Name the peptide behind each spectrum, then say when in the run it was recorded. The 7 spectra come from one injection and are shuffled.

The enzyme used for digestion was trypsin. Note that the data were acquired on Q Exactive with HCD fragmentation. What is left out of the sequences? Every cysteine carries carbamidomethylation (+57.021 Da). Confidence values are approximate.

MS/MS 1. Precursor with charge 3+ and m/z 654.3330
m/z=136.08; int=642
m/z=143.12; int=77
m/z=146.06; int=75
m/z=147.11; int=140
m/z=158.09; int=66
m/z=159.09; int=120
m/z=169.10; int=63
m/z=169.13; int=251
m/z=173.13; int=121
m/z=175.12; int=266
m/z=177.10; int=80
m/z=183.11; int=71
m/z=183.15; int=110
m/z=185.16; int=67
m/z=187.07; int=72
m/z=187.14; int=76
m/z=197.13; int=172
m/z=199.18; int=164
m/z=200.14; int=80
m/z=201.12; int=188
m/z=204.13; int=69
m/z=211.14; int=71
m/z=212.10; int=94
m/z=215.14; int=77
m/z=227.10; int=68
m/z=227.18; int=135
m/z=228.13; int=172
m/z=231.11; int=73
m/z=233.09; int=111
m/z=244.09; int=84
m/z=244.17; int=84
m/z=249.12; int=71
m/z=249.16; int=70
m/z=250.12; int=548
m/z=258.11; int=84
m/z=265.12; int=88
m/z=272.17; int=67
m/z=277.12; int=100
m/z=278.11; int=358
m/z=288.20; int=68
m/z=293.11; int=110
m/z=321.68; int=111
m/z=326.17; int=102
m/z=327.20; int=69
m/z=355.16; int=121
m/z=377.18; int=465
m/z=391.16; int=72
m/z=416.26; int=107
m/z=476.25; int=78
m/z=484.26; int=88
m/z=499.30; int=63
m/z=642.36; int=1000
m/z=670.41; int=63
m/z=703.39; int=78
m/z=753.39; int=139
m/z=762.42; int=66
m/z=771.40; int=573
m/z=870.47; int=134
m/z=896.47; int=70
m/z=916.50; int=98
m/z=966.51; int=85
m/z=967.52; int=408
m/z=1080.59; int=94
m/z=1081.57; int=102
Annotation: 175.12 -> y1 +R; 288.20 -> y2 +I; 416.26 -> y3 +Q; 642.36 -> y5 +PE; 321.68 -> y5^2+; 771.40 -> y6 +E; 870.47 -> y7 +V; 967.52 -> y8 +P; 484.26 -> y8^2+; 278.11 -> b2 +NY; 377.18 -> b3 +V; 476.25 -> b4 +V; 158.09 -> y1-NH3; 753.39 -> y6-H2O; 250.12 -> a2; 169.13 -> int. PV-CO; 197.13 -> int. PV; 200.14 -> int. VQ-CO; 212.10 -> int. NP; 227.10 -> int. EP; 228.13 -> int. VQ; 244.09 -> int. EN; 249.12 -> int. FE-CO; 258.11 -> int. EQ; 277.12 -> int. FE; 326.17 -> int. PVE; 327.20 -> int. VVQ; 355.16 -> int. PEQ; 391.16 -> int. FEN; 136.08 -> Y immonium
Peptide matches:
1) NYVVQFENPVEPEQIR, 99%
Elution time: 32.0 minutes

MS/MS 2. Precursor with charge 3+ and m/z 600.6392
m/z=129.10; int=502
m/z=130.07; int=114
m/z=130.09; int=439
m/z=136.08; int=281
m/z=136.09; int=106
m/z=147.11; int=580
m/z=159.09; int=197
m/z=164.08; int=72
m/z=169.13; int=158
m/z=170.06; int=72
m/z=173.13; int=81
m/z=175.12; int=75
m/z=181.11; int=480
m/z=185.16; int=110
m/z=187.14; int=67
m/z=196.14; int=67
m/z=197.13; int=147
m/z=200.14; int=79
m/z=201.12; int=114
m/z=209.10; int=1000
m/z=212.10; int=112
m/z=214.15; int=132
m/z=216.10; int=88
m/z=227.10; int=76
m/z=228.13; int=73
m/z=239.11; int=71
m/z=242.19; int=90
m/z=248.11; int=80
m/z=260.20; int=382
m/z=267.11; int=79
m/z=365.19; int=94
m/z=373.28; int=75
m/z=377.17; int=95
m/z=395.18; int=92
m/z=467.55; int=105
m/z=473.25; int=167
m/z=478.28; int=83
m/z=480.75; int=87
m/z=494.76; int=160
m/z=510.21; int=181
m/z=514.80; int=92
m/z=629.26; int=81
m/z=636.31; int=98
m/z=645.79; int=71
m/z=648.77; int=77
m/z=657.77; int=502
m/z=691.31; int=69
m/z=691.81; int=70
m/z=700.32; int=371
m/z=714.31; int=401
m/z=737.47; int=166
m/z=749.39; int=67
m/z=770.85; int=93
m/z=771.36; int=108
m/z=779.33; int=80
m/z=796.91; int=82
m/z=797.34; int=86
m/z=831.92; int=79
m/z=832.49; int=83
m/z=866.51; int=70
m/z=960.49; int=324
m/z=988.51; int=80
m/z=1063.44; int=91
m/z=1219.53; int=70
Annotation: 147.11 -> y1 +K; 260.20 -> y2 +L; 373.28 -> y3 +I; 187.14 -> y3^2+; 737.47 -> y7; 866.51 -> y8 +E; 831.92 -> y14^2+; 209.10 -> b2 +HA; 395.18 -> b3 +W; 510.21 -> b4 +D; 797.34 -> b6 +WT; 1063.44 -> b8 +HE; 629.26 -> b10^2+ +HG; 657.77 -> b11^2+ +G; 714.31 -> b12^2+ +I; 770.85 -> b13^2+ +I; 129.10 -> y1-H2O; 130.09 -> y1-NH3; 242.19 -> y2-H2O; 377.17 -> b3-H2O; 779.33 -> b6-H2O; 648.77 -> b11-H2O^2+; 181.11 -> a2; 228.13 -> int. GGI; 239.11 -> int. TH; 267.11 -> int. HE; 365.19 -> int. HGGI; 159.09 -> W immonium; 771.36 -> b13^2+ isotope
Peptide matches:
1) HAWDWTHEHGGIILK, 99%
Elution time: 19.2 minutes

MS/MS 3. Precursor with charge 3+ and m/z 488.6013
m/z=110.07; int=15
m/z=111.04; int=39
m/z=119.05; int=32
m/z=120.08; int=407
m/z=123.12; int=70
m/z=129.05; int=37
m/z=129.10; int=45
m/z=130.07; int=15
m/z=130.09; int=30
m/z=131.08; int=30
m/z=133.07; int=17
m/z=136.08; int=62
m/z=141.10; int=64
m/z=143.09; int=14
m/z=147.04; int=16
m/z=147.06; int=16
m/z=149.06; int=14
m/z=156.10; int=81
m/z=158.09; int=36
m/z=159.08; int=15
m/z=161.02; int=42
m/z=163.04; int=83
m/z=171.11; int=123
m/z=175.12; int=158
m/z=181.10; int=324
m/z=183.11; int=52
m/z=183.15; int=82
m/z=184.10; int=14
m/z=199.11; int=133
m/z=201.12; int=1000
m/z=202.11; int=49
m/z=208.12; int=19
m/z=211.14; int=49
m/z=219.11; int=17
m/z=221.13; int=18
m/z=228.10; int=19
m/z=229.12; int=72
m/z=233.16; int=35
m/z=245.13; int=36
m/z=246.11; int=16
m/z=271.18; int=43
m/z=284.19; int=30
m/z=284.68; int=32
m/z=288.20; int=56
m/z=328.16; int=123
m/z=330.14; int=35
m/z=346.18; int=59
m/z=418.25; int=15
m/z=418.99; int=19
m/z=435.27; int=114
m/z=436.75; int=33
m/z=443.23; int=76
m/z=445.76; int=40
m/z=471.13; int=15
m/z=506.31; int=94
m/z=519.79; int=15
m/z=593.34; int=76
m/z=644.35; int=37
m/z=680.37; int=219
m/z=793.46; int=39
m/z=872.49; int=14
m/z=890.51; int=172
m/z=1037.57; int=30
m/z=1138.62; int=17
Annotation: 175.12 -> y1 +R; 288.20 -> y2 +I; 435.27 -> y3 +F; 506.31 -> y4 +A; 593.34 -> y5 +S; 680.37 -> y6 +S; 793.46 -> y7 +L; 890.51 -> y8 +P; 445.76 -> y8^2+; 1037.57 -> y9 +F; 1138.62 -> y10 +T; 229.12 -> b2 +DI; 158.09 -> y1-NH3; 271.18 -> y2-NH3; 418.25 -> y3-NH3; 872.49 -> y8-H2O; 436.75 -> y8-H2O^2+; 201.12 -> a2; 131.08 -> int. SA-CO; 159.08 -> int. SA; 171.11 -> int. PT-CO; 181.10 -> int. PT-H2O; 183.15 -> int. IP-CO; 199.11 -> int. PT; 211.14 -> int. IP; 219.11 -> int. AF; 228.10 -> int. SSA-H2O; 245.13 -> int. FP; 246.11 -> int. SSA; 328.16 -> int. PTF-H2O; 346.18 -> int. PTF; 443.23 -> int. PTFP; 120.08 -> F immonium
Peptide matches:
1) DIPTFPLSSAFIR, 99%
Elution time: 52.8 minutes

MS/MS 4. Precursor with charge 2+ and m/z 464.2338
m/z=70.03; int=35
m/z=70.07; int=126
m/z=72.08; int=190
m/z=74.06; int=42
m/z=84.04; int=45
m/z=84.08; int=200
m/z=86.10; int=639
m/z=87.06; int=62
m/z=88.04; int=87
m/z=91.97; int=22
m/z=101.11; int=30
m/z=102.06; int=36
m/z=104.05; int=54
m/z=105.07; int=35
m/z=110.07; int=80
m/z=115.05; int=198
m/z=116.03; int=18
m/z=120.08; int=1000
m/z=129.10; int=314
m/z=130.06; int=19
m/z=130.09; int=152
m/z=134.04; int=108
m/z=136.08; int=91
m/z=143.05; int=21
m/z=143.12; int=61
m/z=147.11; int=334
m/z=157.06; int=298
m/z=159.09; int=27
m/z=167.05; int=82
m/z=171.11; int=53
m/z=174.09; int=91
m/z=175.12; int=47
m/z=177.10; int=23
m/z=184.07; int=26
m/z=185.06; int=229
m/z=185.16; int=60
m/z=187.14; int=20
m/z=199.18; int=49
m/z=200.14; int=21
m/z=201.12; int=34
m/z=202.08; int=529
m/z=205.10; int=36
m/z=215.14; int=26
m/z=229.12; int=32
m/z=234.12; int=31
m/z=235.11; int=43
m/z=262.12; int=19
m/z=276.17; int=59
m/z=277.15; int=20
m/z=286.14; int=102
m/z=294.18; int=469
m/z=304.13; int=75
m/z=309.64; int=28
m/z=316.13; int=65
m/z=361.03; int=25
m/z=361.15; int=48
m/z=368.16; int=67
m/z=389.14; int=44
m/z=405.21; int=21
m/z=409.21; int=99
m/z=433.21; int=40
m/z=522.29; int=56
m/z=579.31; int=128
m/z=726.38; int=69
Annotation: 147.11 -> y1 +K; 294.18 -> y2 +F; 409.21 -> y3 +D; 522.29 -> y4 +L; 579.31 -> y5 +G; 726.38 -> y6 +F; 202.08 -> b2 +SN; 129.10 -> y1-H2O; 130.09 -> y1-NH3; 276.17 -> y2-H2O; 277.15 -> y2-NH3; 184.07 -> b2-H2O; 185.06 -> b2-NH3; 389.14 -> b4-NH3; 174.09 -> a2; 143.12 -> int. GL-CO; 171.11 -> int. GL; 177.10 -> int. FG-CO; 201.12 -> int. LD-CO; 205.10 -> int. FG; 229.12 -> int. LD; 234.12 -> int. NF-CO; 262.12 -> int. NF; 286.14 -> int. GLD; 433.21 -> int. FGLD; 84.08 -> K-NH3 immonium; 86.10 -> L/I immonium; 87.06 -> N immonium; 88.04 -> D immonium; 101.11 -> K immonium; 120.08 -> F immonium
Peptide matches:
1) SNFGLDFK, 99%
Elution time: 23.8 minutes

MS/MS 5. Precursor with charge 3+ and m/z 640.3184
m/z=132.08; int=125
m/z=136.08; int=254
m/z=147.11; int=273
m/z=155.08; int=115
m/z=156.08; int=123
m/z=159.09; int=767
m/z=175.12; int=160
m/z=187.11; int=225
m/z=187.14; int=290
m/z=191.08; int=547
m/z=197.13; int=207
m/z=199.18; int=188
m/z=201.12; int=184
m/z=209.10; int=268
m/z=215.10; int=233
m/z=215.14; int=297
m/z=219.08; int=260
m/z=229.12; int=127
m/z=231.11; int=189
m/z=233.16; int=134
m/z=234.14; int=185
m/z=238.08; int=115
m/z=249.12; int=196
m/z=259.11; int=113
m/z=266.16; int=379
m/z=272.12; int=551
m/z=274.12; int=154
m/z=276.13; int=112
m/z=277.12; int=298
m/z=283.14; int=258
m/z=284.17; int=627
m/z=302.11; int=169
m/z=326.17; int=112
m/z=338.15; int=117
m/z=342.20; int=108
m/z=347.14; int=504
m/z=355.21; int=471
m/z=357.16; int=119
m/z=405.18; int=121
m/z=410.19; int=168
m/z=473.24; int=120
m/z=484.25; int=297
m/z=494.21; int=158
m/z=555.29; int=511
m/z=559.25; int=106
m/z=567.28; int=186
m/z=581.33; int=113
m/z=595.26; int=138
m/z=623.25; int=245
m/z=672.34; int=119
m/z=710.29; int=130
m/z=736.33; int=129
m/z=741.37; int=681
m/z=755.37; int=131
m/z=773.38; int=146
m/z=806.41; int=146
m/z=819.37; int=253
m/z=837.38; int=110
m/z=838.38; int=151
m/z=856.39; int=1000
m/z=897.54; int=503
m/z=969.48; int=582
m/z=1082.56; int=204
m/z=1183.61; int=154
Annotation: 147.11 -> y1 +K; 284.17 -> y2 +H; 355.21 -> y3 +A; 484.25 -> y4 +E; 555.29 -> y5 +A; 741.37 -> y6 +W; 856.39 -> y7 +D; 969.48 -> y8 +L; 1082.56 -> y9 +L; 1183.61 -> y10 +T; 219.08 -> b2 +M[+15.9949]A; 347.14 -> b3 +Q; 494.21 -> b4 +F; 623.25 -> b5 +E; 736.33 -> b6 +L; 837.38 -> b7 +T; 266.16 -> y2-H2O; 838.38 -> y7-H2O; 155.08 -> b2-CH4SO; 283.14 -> b3-CH4SO; 559.25 -> b5-CH4SO; 672.34 -> b6-CH4SO; 773.38 -> b7-CH4SO; 819.37 -> b7-H2O; 191.08 -> a2; 187.14 -> int. LT-CO; 197.13 -> int. LT-H2O; 201.12 -> int. LD-CO; 209.10 -> int. AH; 215.14 -> int. LT; 229.12 -> int. LD; 249.12 -> int. FE-CO; 259.11 -> int. FE-H2O; 272.12 -> int. AEA; 274.12 -> int. DW-CO; 276.13 -> int. QF; 277.12 -> int. FE; 302.11 -> int. DW; 338.15 -> int. EAH; 342.20 -> int. LLD; 405.18 -> int. QFE; 159.09 -> W immonium
Peptide matches:
1) M[+15.9949]AQFELTLLDWAEAHK, 99%
Elution time: 44.3 minutes

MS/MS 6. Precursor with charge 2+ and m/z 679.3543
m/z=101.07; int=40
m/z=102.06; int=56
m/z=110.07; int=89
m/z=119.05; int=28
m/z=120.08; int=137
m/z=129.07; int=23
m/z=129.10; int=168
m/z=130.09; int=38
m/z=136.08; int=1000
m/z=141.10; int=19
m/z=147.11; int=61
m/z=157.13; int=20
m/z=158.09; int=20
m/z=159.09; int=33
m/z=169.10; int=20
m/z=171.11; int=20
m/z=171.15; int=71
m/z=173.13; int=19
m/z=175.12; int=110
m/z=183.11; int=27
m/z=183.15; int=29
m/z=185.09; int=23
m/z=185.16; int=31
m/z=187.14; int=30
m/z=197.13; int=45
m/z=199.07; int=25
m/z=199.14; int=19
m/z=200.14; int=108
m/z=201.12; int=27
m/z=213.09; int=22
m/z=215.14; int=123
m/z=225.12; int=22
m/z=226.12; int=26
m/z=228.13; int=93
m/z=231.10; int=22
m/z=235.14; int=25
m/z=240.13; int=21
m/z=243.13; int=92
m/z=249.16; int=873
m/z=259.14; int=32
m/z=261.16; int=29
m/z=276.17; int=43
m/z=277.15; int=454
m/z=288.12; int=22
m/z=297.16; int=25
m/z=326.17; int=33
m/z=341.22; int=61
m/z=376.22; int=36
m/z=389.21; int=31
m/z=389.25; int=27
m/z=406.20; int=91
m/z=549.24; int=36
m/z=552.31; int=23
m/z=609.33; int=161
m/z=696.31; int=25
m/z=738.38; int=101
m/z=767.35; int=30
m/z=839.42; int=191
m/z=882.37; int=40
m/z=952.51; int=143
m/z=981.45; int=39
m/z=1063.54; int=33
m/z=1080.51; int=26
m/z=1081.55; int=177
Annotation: 175.12 -> y1 +R; 276.17 -> y2 +T; 389.25 -> y3 +I; 552.31 -> y4 +Y; 609.33 -> y5 +G; 738.38 -> y6 +E; 839.42 -> y7 +T; 952.51 -> y8 +L; 1081.55 -> y9 +E; 277.15 -> b2 +YL; 406.20 -> b3 +E; 158.09 -> y1-NH3; 1063.54 -> y9-H2O; 249.16 -> a2; 187.14 -> int. LT-CO; 197.13 -> int. LT-H2O; 213.09 -> int. TE-H2O; 215.14 -> int. LT; 225.12 -> int. LE-H2O; 231.10 -> int. TE; 243.13 -> int. LE; 288.12 -> int. TEG; 102.06 -> E immonium; 136.08 -> Y immonium
Peptide matches:
1) YLELTEGYITR, 99%
Looks chimeric with: LYVVDAFCGANK (2+, m/z 678.83): 147.11 -> y1; 261.16 -> y2; 376.22 -> b3; 389.21 -> y4; 549.24 -> y5; 696.31 -> y6; 767.35 -> y7; 882.37 -> y8; 981.45 -> y9; 1080.51 -> y10
Elution time: 28.2 minutes

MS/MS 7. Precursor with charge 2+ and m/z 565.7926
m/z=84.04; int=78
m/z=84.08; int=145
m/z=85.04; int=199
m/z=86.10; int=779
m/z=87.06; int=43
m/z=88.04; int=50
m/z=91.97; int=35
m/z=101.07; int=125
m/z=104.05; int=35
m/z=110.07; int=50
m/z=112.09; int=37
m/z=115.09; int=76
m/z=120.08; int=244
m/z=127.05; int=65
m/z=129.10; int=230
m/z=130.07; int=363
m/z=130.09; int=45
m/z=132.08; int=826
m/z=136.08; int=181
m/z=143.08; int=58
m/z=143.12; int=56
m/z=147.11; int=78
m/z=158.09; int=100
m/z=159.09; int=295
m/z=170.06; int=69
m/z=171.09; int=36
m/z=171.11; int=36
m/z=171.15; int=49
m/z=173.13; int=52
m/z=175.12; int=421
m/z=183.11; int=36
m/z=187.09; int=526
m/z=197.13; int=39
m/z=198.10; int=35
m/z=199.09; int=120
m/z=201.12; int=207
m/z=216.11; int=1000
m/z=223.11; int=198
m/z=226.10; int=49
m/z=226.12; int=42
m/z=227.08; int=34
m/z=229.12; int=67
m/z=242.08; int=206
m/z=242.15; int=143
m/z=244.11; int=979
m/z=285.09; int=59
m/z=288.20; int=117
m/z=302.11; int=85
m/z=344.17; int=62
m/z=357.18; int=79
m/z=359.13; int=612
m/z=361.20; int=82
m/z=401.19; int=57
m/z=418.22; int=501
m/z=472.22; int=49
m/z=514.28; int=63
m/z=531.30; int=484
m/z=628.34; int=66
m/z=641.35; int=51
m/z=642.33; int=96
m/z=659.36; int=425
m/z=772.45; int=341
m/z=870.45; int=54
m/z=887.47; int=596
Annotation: 175.12 -> y1 +R; 361.20 -> y2 +W; 418.22 -> y3 +G; 531.30 -> y4 +I; 659.36 -> y5 +Q; 772.45 -> y6 +L; 887.47 -> y7 +D; 244.11 -> b2 +GW; 359.13 -> b3 +D; 472.22 -> b4 +L; 158.09 -> y1-NH3; 344.17 -> y2-NH3; 401.19 -> y3-NH3; 514.28 -> y4-NH3; 642.33 -> y5-NH3; 870.45 -> y7-NH3; 226.10 -> b2-H2O; 216.11 -> a2; 143.12 -> int. IG-CO; 171.11 -> int. IG; 201.12 -> int. DL-CO; 229.12 -> int. DL; 242.15 -> int. LQ; 302.11 -> int. WD; 357.18 -> int. DLQ; 84.04 -> Q-NH3 immonium; 86.10 -> L/I immonium; 88.04 -> D immonium; 101.07 -> Q immonium; 112.09 -> R-NH3 immonium; 159.09 -> W immonium
Peptide matches:
1) GWDLQIGWR, 99%
Elution time: 38.7 minutes